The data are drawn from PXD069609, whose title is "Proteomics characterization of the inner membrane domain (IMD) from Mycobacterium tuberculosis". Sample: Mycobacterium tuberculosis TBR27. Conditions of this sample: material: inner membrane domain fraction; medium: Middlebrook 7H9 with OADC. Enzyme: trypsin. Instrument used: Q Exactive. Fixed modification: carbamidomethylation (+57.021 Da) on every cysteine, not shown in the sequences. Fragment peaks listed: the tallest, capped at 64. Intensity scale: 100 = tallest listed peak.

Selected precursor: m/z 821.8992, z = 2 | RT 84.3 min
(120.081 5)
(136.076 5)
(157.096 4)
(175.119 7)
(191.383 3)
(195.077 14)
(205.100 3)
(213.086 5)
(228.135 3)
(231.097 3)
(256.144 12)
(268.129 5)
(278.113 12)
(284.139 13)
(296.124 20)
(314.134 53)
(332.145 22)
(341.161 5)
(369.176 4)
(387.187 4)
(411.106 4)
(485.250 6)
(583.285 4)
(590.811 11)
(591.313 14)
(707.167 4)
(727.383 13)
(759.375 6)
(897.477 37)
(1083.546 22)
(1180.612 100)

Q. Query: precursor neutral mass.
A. 1641.784 Da, i.e. (m/z − 1.00728) × 2.

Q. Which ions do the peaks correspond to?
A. 175.12 = y1, 485.25 = y3, 727.38 = y5, 897.48 = y7, 1180.61 = y9, 590.81 = y9^2, 231.10 = b2, 332.15 = b3, 213.09 = b2-H2O, 314.13 = b3-H2O, 256.14 = int. PW-CO, 284.14 = int. PW, 341.16 = int. PWG, 583.29 = int. PWGLE, 120.08 = Imm-F, 136.08 = Imm-Y, 591.31 = y9^2 13C

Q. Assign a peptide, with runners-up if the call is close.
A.
  ETTMPWGLEIFYR	near certain, 99%

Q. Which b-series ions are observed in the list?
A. b2 and b3.

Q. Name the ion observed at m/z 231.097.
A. m/z 231.097, ion b2, the first 2 residues (ET), charge 1+.

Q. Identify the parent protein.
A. Phosphatidylglycerol--prolipoprotein diacylglyceryl transferase (lgt, P9WK93), residues 157 to 169.

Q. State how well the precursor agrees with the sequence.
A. With a calculated m/z of 821.9003, the error comes to -1.4 ppm.